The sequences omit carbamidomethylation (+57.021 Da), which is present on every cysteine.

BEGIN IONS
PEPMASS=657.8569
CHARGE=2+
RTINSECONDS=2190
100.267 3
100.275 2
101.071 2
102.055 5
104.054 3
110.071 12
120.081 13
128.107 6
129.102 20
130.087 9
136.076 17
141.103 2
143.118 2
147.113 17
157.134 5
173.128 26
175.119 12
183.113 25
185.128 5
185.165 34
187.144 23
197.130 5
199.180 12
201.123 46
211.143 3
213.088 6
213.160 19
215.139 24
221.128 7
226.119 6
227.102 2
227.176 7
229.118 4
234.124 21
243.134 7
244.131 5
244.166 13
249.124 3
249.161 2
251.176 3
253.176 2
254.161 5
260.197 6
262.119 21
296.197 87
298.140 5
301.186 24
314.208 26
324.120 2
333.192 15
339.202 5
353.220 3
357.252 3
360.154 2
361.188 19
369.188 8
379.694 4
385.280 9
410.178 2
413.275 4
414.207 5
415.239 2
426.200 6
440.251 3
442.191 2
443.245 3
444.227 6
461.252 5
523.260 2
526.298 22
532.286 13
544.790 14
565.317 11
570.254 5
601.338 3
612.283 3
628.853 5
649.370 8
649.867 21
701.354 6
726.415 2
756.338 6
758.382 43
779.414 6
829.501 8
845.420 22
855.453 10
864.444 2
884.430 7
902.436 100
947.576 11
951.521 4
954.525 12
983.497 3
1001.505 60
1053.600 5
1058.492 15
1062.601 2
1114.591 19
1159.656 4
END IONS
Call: VTIVGSPEAQWK (secure)
PTMs: none | Backbone bonds with an ion: 9 of 11 | Protein: RRM domain-containing protein (PSYICH_LOCUS3163, A0A9P0G9Z4) | Residues: 477-488 | Protein's organism: Psylliodes chrysocephalus | Order taken from the database: V1-T2, P7-E8
Marked peaks: 902.436 -> y8; 296.197 -> b3-H2O; 1001.505 -> y9; 201.123 -> b2; 758.382 -> y6; 185.165 -> int IV-CO; 314.208 -> b3; 173.128 -> a2; 183.113 -> b2-H2O; 215.139 -> int TI; 187.144 -> int TI-CO; 845.420 -> y7; 129.102 -> y1-H2O; 213.160 -> int IV; 1114.591 -> y10; 147.113 -> y1; 333.192 -> y2; 532.286 -> y4; 385.280 -> a4; 130.087 -> y1-NH3; 884.430 -> y8-H2O; 426.200 -> int PEAQ; 444.227 -> y3-NH3; 226.119 -> int VGS-H2O; 414.207 -> y7-H2O++; 461.252 -> y3; 298.140 -> int PEA; 197.130 -> int TI-H2O; 244.131 -> int VGS; 102.055 -> imm(E); 379.694 -> y6++; 413.275 -> b4; 983.497 -> y9-H2O; 227.102 -> int PE; 101.071 -> imm(Q)

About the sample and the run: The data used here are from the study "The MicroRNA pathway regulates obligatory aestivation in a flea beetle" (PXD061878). Taxon: Psylliodes chrysocephalus. The study asks whether the microRNA pathway regulates obligatory summer dormancy (aestivation) in the cabbage stem flea beetle. Female adults fed dsRNA against Dicer-1 and Drosha, or control dsRNA against GFP, were sampled before aestivation (5 days) and during aestivation (15 days), with controls also at 30 days. Whole-body proteomes were compared by label-free quantification. Sample conditions: material: whole body, adult females (pool of 4). Peptides were produced with trypsin as the protease. The fragmentation method was HCD, and the measurements were made on Q Exactive.